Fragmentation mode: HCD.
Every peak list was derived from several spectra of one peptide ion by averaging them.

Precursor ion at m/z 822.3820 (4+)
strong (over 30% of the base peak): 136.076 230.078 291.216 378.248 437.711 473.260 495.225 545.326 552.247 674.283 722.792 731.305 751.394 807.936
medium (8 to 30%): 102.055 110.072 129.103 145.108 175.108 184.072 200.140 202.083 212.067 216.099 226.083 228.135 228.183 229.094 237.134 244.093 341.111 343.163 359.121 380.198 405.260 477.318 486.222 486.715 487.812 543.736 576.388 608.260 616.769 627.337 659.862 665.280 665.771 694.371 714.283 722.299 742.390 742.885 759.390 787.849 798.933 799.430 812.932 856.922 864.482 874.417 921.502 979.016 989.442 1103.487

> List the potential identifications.
[iTRAQ4plex]-RGDATNDDNEDNIINS[Phospho]NDDRLEVVSK[iTRAQ4plex]
Certainty: confident

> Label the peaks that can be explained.
102.06: E immonium
145.11: whole tag
200.14: int. NI-CO
202.08: int. ND-CO
216.10: int. TN
226.08: int. NE-H2O
228.14: int. NI
230.08: int. ND
237.13: b3++
244.09: int. NE
291.22: y1+
341.11: int. DNE-H2O
343.16: int. DNI
359.12: int. DNE
378.25: y2+
380.20: b6++
437.71: b7++
473.26: b3+
477.32: y3+
486.22: b8-H2O++
486.72: b8-NH3++
487.81: y7++
495.23: b8++
543.74: b9-NH3++
545.33: y8++
552.25: b9++
576.39: y4+
608.26: b10-NH3++
616.77: b10++
627.34: b5-H2O+
659.86: y10++
665.28: b11-H2O++
665.77: b11-NH3++
674.28: b11++
694.37: y11-H3PO4++
722.30: b12-H2O++
722.79: b12-NH3++
731.31: b12++
751.39: y12-H3PO4++
759.39: b6+
787.85: b13++
807.94: y13-H3PO4++
856.92: y13++
864.48: y14-H3PO4++
874.42: b7+
921.50: y15-H3PO4++
979.02: y16-H3PO4++
989.44: b8+
1103.49: b9+

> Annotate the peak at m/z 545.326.
m/z 545.326: y8++, the last 8 residues (DRLEVVSK), charge 2+.

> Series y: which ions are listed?
y1, y2, y3, y4, y7, y8, y10 and y13.